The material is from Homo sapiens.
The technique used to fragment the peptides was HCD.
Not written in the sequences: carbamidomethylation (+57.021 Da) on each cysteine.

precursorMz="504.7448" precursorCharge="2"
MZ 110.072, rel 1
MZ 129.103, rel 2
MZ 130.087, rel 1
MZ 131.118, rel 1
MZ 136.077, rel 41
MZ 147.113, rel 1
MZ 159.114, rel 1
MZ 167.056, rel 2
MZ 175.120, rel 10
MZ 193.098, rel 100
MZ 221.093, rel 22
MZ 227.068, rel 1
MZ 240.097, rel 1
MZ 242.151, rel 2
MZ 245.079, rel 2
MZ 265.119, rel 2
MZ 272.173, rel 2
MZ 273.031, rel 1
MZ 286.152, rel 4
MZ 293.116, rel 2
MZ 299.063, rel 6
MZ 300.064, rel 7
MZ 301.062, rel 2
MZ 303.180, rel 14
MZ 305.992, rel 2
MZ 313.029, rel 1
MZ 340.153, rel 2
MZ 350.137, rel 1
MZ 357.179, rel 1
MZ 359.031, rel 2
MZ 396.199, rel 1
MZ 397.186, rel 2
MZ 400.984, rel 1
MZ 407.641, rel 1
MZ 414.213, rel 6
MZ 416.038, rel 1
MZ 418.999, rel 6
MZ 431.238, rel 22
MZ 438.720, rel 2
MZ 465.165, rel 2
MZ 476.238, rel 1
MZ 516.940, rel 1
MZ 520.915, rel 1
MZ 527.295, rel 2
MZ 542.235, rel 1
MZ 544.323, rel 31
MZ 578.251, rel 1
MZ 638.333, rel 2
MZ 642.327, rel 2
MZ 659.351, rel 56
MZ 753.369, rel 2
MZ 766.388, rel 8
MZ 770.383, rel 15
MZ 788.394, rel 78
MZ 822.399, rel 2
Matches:
* GYEDLQQR (very high, 99%)
Modifications: none
Molecular formula: C42H65N13O16
Theoretical neutral mass: 1007.4672 Da
Protein's organism: Homo sapiens
Neutral mass: 1007.475 Da
What each peak is: {"136.077": "imm(Y)", "175.120": "y1", "193.098": "a2", "221.093": "b2", "227.068": "ED-H2O internal", "242.151": "LQ internal", "245.079": "ED internal", "265.119": "YE-CO internal", "286.152": "y2-NH3", "293.116": "YE internal", "303.180": "y2", "350.137": "b3", "357.179": "DLQ internal", "414.213": "y3-NH3", "431.238": "y3", "465.165": "b4", "476.238": "y7 2+", "527.295": "y4-NH3", "544.323": "y4", "578.251": "b5", "642.327": "y5-NH3", "659.351": "y5", "770.383": "y6-H2O", "788.394": "y6"}